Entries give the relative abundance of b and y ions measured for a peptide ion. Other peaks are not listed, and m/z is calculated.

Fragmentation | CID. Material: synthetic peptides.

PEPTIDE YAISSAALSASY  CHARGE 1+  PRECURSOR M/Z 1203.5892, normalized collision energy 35
435.224 27 b4
522.256 14 b5
540.266 41 y5
593.293 137 b6
611.304 96 y6
664.330 397 b7
682.341 55 y7
769.373 68 y8
777.414 630 b8
856.405 110 y9
864.446 397 b9
935.483 671 b10
969.489 110 y10
1022.515 999 b11
1040.526 41 y11

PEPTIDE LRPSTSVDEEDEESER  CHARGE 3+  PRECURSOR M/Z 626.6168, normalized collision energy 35
227.642 10 b4++
260.622 10 y4++
270.192 130 b2
304.162 90 y2
321.682 10 b6++
325.143 10 y5++
367.245 20 b3
371.216 80 b7++
382.656 50 y6++
391.194 360 y3
428.730 230 b8++
447.178 80 y7++
454.277 30 b4
493.251 500 b9++
511.699 90 y8++
520.236 350 y4
555.325 90 b5
557.772 619 b10++
569.213 260 y9++
615.286 999 b11++
618.747 260 y10++
642.357 110 b6
649.279 220 y5
662.263 40 y11++
679.807 270 b12++
712.787 20 y12++
741.425 310 b7
744.328 549 b13++
756.303 10 y13++
764.306 609 y6
787.844 190 b14++
804.829 180 y14++
852.366 240 b15++
856.452 150 b8
882.880 20 y15++
893.348 270 y7
985.495 110 b9
1022.391 90 y8
1114.537 30 b10
1137.418 100 y9
1229.564 20 b11

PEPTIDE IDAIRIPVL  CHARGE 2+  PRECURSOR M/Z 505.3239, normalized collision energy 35
229.118 250 b2
300.155 120 b3
328.223 370 y3
390.242 190 b7++
391.268 50 y7++
413.239 60 b4
439.777 999 b8++
441.307 170 y4
448.782 20 y8++
569.341 150 b5
597.408 250 y5
682.425 500 b6
710.492 120 y6
781.529 440 y7
878.546 270 b8
896.556 90 y8